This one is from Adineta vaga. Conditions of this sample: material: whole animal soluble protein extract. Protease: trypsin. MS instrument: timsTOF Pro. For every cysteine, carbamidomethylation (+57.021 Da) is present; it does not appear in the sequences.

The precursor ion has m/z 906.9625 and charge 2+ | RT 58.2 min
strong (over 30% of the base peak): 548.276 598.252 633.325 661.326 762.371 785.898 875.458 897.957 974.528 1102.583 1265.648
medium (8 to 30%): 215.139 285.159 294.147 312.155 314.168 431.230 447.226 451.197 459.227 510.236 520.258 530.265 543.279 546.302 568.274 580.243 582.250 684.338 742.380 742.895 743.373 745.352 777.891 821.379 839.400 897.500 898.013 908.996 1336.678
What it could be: {"EISFAYQVLTDENKR": "99%"}
Monoisotopic mass: 1811.9054 Da | Mass error: +2.8 ppm | Share of listed intensity explained: 74% | Bond coverage: 10 of 14 | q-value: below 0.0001 | Measured neutral mass: 1811.910 Da | Stretches of unproven order: E1-I2, E12-R15
Peaks accounted for: y_7 (875.458), y_13^2+ (785.898), y_8 (974.528), y_6 (762.371), y_9 (1102.583), precursor-H2O^2+ (897.957), y_5 (661.326), y_10 (1265.648), b_5 (548.276), y_10^2+ (633.325), y_4 (546.302), b_3-H2O (312.155), b_5-H2O (530.265), b_4-H2O (459.227), y_9-NH3^2+ (543.279), y_6-NH3 (745.352), y_12^2+ (742.380), y_11 (1336.678), FAYQ internal (510.236), a_2 (215.139), b_7 (839.400), b_7-H2O (821.379)